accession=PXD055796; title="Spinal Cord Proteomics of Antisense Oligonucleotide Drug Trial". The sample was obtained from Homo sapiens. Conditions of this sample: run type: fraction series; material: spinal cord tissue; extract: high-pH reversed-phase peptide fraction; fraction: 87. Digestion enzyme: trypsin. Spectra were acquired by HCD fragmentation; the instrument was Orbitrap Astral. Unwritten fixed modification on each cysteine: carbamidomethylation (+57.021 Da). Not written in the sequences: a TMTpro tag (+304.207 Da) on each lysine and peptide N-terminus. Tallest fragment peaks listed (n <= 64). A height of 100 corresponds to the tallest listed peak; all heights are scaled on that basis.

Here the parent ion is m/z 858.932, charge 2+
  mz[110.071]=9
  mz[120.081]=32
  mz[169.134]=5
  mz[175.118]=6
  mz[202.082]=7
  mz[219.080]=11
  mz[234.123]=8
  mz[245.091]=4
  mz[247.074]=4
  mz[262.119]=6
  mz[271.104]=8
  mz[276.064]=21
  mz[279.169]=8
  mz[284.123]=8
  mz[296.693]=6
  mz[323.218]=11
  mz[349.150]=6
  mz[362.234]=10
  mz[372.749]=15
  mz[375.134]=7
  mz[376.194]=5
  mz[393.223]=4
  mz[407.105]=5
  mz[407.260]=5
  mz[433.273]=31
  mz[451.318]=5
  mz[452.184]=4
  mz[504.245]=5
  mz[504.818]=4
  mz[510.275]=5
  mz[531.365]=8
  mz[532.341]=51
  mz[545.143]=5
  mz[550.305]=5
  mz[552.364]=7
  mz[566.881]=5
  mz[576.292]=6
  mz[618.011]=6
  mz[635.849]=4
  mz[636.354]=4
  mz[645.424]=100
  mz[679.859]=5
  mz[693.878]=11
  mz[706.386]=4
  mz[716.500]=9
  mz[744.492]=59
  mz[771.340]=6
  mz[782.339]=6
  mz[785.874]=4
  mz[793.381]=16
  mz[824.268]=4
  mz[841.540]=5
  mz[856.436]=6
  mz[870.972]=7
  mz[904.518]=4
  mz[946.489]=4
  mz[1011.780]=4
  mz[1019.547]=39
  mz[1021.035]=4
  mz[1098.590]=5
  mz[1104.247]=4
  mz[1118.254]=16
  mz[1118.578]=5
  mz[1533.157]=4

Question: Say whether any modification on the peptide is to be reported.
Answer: No modification to report.

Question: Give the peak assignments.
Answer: 645.424 is b4, 744.492 is b5, 532.341 is b3, 1019.547 is b7, 120.081 is immonium F, 433.273 is b2, 276.064 is internal CD, 219.080 is internal MS, 362.234 is b1, 716.500 is a5, 279.169 is y2, 234.123 is internal NF-CO, 375.134 is internal VCD, 202.082 is internal SN, 349.150 is internal SNF, 262.119 is internal NF, 407.105 is internal CDM, 904.518 is b6, 247.074 is internal DM

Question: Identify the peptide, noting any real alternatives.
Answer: GAVLVCDMSSNFL
P(correct): 99%
Not ruled out: none

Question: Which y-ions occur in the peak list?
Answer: y2.